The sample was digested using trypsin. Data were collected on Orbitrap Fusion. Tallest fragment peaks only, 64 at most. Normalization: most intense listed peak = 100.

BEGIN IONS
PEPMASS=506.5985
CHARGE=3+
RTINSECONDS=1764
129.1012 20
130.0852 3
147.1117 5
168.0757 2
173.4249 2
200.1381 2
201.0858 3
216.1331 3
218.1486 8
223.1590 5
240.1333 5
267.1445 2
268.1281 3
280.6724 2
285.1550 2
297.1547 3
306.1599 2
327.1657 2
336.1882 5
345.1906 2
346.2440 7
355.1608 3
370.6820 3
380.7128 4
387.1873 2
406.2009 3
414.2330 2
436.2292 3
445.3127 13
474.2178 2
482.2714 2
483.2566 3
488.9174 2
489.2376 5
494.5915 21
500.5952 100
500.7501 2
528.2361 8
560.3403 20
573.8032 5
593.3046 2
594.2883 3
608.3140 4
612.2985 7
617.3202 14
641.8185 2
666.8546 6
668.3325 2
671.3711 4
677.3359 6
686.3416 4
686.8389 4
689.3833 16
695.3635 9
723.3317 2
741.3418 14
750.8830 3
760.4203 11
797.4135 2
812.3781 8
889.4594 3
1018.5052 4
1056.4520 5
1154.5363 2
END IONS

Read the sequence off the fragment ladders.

For the precursor at m/z 506.5985 in charge state 3+, the neutral mass is 1516.774 Da.

y series (read from the C-terminus; start 19.018, water plus a proton):
y1 147.1117: +128.0939 = K
y2 218.1486: +71.0369 = A
y3 346.2440: +128.0954 = K
y4 445.3127: +99.0687 = V
y5 560.3403: +115.0276 = D
y6 689.3833: +129.0430 = E
y7 760.4203: +71.0370 = A
y8 889.4594: +129.0391 = E
y9 1018.5052: +129.0458 = E
Step from the last y ion to MH+: 499.28 = an unassigned stretch

Partial sequence: <499.28>EEAEDVKAK.

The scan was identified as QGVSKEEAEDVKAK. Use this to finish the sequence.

- QGVSK: calculated 499.275, observed 499.28
The whole peptide comes to 1516.773 Da, against 1516.774 measured.

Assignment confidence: confident, 99%
What each peak is:
ion	m/z
y1	147.11
y2	218.15
y3	346.24
y4	445.31
y4²⁺	223.16
y5	560.34
y5²⁺	280.67
y6	689.38
y6²⁺	345.19
y7	760.42
y7²⁺	380.71
y8	889.46
y9	1018.51
y10²⁺	573.80
y11²⁺	617.32
y12²⁺	666.85
y13²⁺	695.36
b3	285.16
b13²⁺	686.34
y1-H2O	129.10
y1-NH3	130.09
y2-H2O	200.14
y6-H2O	671.37
y6-H2O²⁺	336.19
y8-H2O²⁺	436.23
y9-H2O²⁺	500.75
y11-H2O²⁺	608.31
b2-H2O	168.08
b3-H2O	267.14
b3-NH3	268.13
b4-NH3	355.16
b5-H2O	482.27
b5-NH3	483.26
b6-NH3	612.30
b6-H2O²⁺	306.16
b7-NH3	741.34
b7-H2O²⁺	370.68
b8-NH3	812.38
b8-H2O²⁺	406.20
b10-NH3	1056.45
b10-H2O²⁺	528.24
b11-H2O	1154.54
b12-H2O²⁺	641.82
b13-H2O²⁺	677.34
p-H2O³⁺	500.60
int(EA)	201.09
int(SK)	216.13
int(KEE)	387.19
int(DVKA)	414.23
int(SKEE)	474.22
b13²⁺ M+1	686.84